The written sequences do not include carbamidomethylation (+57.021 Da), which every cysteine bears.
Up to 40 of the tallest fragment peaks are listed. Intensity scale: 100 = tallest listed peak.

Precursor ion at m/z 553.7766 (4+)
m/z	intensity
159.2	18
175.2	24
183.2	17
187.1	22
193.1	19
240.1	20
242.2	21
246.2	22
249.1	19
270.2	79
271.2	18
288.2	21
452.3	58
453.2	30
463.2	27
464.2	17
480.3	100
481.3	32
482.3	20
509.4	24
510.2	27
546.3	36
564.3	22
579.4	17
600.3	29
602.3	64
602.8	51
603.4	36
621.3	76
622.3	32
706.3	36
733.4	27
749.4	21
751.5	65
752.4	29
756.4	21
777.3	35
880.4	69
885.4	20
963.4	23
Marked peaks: 242.2 = a2+; 246.2 = y2+; 270.2 = b2+; 463.2 = y4+; 480.3 = b4+; 481.3 = b4+ iso1; 509.4 = b9++; 546.3 = y5-H2O+; 564.3 = y5+; 579.4 = b5+; 602.3 = b11++; 621.3 = y6+; 622.3 = y6+ iso1; 733.4 = b7-H2O+; 749.4 = y7+; 751.5 = b7+; 752.4 = b7+ iso1; 880.4 = b8+
What it could be: {"RIPIVGDEHADMEKGTGCVK": "99%"}
Modifications: only the fixed ones
Chemical formula: C92H154N28O31S2
Calculated mass: 2211.0776 Da
Precursor mass error: -0.1 ppm
Backbone bonds with an ion: 12 of 19
Protein: Valine--tRNA ligase (valS, Q8XCB3)
Organism: Escherichia coli
Measured neutral mass: 2211.077 Da
Order taken from the database: R1-I2, P3-I4, G6-D7, A10-D11, M12-E13, G17-C18, V19-K20

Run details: The origin of the sample is Escherichia coli. The sample: material: cells. Protease: trypsin. The mass spectrometer was Orbitrap Fusion Lumos. Fragments were measured at unit resolution, so match them within 0.5 m/z.